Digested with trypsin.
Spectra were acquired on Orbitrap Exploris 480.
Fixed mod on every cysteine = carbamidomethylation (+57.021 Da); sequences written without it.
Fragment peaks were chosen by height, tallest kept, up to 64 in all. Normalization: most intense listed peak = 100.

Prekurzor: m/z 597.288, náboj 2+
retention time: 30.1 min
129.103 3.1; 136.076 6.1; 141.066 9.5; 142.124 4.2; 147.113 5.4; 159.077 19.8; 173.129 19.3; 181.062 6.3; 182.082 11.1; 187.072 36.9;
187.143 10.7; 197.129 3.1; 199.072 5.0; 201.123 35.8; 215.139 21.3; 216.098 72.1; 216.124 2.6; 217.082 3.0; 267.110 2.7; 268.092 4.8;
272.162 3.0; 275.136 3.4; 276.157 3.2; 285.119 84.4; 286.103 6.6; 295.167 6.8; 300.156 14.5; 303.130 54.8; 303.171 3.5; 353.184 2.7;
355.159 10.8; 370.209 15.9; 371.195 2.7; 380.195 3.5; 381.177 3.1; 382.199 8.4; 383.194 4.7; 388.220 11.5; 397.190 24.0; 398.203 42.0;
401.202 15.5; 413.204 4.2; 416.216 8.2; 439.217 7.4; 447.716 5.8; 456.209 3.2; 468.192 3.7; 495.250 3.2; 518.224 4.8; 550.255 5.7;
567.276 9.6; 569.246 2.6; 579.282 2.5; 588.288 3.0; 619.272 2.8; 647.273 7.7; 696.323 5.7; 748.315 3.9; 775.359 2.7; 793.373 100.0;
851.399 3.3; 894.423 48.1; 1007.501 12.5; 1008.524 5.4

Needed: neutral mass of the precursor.
M = (m/z − 1.00728) × 2 = 1192.561 Da.

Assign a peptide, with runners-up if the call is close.
GEITPEQYEK, probability 99%

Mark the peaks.
129.103 [y1-H2O] | 136.076 [imm(Y)] | 147.113 [y1] | 159.077 [a2] | 187.072 [b2] | 272.162 [a3] | 276.157 [y2] | 300.156 [b3] | 355.159 [internal-PEQ] | 383.194 [b4-H2O] | 397.190 [y6^2+] | 401.202 [b4] | 439.217 [y3] | 447.716 [y7^2+] | 456.209 [internal-TPEQ] | 495.250 [y8-H2O^2+] | 518.224 [internal-PEQY] | 550.255 [y4-NH3] | 567.276 [y4] | 588.288 [precursor-H2O^2+] | 696.323 [y5] | 775.359 [y6-H2O] | 793.373 [y6] | 894.423 [y7] | 1007.501 [y8]

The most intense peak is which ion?
m/z 793.373 is identified as y6, representing the last 6 residues (PEQYEK), charge 1+.